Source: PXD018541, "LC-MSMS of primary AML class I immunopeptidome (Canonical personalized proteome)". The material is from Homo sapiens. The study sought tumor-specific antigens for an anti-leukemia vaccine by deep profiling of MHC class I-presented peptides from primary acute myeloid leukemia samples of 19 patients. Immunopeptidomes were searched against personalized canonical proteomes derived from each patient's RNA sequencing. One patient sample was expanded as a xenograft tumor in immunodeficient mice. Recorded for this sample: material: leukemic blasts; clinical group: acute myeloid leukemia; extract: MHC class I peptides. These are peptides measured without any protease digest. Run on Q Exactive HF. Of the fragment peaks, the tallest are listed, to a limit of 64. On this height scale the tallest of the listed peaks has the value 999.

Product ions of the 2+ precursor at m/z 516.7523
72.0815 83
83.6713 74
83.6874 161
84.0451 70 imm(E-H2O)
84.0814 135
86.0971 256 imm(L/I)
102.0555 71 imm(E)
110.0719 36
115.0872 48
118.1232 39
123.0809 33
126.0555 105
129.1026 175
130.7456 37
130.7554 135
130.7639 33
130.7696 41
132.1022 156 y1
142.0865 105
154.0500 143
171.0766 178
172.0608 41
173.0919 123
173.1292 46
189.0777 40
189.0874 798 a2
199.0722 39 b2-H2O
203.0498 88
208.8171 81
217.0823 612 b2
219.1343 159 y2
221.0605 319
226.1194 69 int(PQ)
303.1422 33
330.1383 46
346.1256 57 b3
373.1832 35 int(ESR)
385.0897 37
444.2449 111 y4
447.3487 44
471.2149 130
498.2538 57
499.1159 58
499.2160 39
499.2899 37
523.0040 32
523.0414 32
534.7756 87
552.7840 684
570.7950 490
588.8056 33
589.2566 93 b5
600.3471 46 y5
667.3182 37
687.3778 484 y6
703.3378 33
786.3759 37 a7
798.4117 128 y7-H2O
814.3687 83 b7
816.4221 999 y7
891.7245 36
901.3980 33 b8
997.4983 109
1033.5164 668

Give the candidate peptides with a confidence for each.
SEESRPQSL [confident]

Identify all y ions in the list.
y1, y2, y4, y5, y6 and y7.

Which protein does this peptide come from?
Cyclic AMP-dependent transcription factor ATF-2 (ATF2, P15336), residues 307 to 315.

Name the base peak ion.
The m/z 816.4221 peak is y7, meaning the last 7 residues (ESRPQSL), charge 1+.